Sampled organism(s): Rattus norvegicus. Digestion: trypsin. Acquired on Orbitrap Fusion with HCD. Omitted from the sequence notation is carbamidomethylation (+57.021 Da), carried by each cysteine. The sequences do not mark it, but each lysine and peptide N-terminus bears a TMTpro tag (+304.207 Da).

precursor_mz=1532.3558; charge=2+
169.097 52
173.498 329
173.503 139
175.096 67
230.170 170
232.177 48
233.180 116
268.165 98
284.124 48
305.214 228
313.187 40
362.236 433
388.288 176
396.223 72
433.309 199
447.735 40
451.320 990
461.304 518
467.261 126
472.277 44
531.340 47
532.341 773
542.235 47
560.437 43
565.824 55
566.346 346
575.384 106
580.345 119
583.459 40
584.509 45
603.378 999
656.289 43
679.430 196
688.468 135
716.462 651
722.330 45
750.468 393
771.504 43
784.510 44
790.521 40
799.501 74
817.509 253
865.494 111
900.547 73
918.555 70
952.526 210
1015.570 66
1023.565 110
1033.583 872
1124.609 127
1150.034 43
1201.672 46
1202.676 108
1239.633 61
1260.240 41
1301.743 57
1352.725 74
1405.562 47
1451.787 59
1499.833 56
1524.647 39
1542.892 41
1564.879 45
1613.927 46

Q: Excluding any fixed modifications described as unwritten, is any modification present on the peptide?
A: No.

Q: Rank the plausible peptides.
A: GVAALTTDPAVQAIVLDTASDALDK (prob. 99%)

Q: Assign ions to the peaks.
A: 603.378: b4; 451.320: y1; 1033.583: b8; 532.341: b3; 716.462: b5; 461.304: b2; 362.236: b1; 750.468: y4; 566.346: y2; 817.509: b6; 305.214: whole tag; 952.526: y6; 433.309: a2; 679.430: y3; 688.468: a5; 1124.609: y8; 467.261: internal-PAVQA; 580.345: internal-PAVQAI; 865.494: y5; 1023.565: y7; 575.384: a4; 268.165: internal-PAV; 799.501: b6-H2O; 1352.725: y10; 900.547: b7-H2O; 396.223: internal-PAVQ; 918.555: b7; 1015.570: b8-H2O; 1239.633: y9; 1451.787: y11; 1499.833: b13; 169.097: internal-PA; 284.124: internal-DPA; 1201.672: b10; 1564.879: y12; 313.187: internal-QAI

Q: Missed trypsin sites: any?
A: No.

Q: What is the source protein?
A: Talin 1 (Tln1, G3V852), residues 1186 to 1210 (not unique: other genes encoding it, 1).

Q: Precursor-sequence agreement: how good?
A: Error -0.8 ppm vs. calculated m/z 1532.3571.